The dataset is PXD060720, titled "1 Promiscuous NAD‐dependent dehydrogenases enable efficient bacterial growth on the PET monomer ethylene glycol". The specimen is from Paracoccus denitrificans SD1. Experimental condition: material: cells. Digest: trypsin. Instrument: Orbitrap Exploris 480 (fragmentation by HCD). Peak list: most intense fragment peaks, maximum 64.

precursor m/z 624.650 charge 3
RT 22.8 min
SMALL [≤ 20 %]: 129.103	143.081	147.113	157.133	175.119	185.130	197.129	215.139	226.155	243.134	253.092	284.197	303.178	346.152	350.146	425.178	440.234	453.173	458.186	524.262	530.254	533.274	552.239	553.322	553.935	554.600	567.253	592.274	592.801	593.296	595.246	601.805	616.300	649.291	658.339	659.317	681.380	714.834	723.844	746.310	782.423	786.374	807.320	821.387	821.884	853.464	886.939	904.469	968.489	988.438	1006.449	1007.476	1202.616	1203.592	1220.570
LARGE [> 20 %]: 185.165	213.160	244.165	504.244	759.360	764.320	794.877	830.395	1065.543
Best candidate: VLAAAEDHPDATQLHQR
Est. probability: 99%
Modifications: none
Formula: C79H126N26O27
Intensity explained: 62%
Cleavages seen: 16 of 16
Measured neutral mass: 1870.928 Da
Order taken from the database: none
What each peak is:
830.40  y15(2+)
185.17  a2
1065.54  y9
213.16  b2
794.88  y14(2+)
759.36  y13(2+)
886.94  y16(2+)
601.81  y10(2+)
821.88  y15-17(2+)
284.20  b3
853.46  y7
821.39  y15-18(2+)
440.23  y3
533.27  y9(2+)
659.32  y11(2+)
185.13  internal-LA
968.49  y8
175.12  y1
592.80  y10-18(2+)
723.84  y12(2+)
553.32  y4
157.13  internal-LA-28
453.17  internal-AEDH
553.94  y15(3+)
303.18  y2
143.08  internal-AA
1202.62  y10
593.30  y10-17(2+)
350.15  internal-DHP
714.83  y12-18(2+)
782.42  y6
681.38  y5
253.09  internal-DH
530.25  y14(3+)
Likely also present: EIPDHGELDPK (2+, m/z 625.31): y1 147.11, b2 243.13, y2 244.17, b5 592.27, b6 649.29, y6 658.34, b9 1006.45, y9 1007.48